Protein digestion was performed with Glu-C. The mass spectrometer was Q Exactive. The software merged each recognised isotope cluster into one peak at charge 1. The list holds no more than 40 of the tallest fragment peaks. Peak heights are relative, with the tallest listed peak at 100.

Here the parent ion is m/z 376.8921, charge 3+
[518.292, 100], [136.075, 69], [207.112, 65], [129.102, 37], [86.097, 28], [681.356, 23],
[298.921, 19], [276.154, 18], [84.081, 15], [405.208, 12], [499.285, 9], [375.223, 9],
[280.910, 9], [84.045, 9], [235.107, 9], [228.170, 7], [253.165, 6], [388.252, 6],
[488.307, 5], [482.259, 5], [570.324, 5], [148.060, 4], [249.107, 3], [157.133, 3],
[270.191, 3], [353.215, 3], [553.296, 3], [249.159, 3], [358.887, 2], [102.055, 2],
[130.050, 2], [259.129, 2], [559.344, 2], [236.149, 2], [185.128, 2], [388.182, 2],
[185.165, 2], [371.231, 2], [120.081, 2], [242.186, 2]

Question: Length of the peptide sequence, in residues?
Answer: Its length is 10 residues.

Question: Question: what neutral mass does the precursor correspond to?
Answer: Neutral mass: 1127.654 Da; formula: (m/z − 1.00728) × 3.

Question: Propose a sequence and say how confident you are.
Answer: KLEQAAIVKE
How sure: very strong, 99%

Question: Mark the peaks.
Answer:
148.060: y1
276.154: y2
375.223: y3
488.307: y4
559.344: y5
242.186: b2
371.231: b3
499.285: b4
570.324: b5
130.050: y1-H2O
259.129: y2-NH3
353.215: b3-H2O
482.259: b4-NH3
553.296: b5-NH3
84.045: imm(E-H2O)
84.081: imm(K-NH3)
86.097: imm(L/I)
102.055: imm(E)

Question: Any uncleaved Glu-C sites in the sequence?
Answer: The enzyme failed to cut after E3, giving a count of 1.